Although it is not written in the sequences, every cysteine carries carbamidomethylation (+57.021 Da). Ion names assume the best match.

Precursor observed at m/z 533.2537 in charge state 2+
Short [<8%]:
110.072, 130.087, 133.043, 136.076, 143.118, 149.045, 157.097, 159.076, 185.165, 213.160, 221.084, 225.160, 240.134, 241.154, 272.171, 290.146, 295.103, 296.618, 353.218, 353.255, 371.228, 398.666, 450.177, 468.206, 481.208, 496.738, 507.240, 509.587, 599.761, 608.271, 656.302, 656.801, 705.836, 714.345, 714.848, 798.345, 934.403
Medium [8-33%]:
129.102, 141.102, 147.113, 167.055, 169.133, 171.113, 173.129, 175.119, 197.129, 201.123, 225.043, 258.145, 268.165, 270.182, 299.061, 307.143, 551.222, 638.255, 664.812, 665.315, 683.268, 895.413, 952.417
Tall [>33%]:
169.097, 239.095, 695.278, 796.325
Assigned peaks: 175.119 y1, 290.146 y2, 450.177 y3, 551.222 y4, 638.255 y5, 695.278 y6, 796.325 y7, 398.666 y7(2+), 952.417 y9, 171.113 b2, 270.182 b3, 371.228 b4, 934.403 y9-18, 353.218 b4-18, 143.118 a2, 129.102 internal GV-28, 157.097 internal GV, 159.076 internal TG, 173.129 internal VT-28, 201.123 internal VT, 240.134 internal GVT-18, 258.145 internal GVT, 133.043 imm. C(cam)
Peptide call: LGVTGSTCDR
Estimated confidence: near certain, 99%
Modifications: only the fixed ones; Molecular formula: C41H72N14O17S; Theoretical neutral mass: 1064.4921 Da; Matched intensity: 49%; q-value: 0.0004; Neutral mass: 1064.493 Da; Residues whose order the peaks leave open: none

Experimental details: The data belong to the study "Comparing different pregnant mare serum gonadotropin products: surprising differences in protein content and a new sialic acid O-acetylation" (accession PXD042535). The sample was obtained from Equus caballus. Sample details: material: pregnant mare serum gonadotropin product; product: company D. Cleavage enzyme: trypsin. Run on Q Exactive.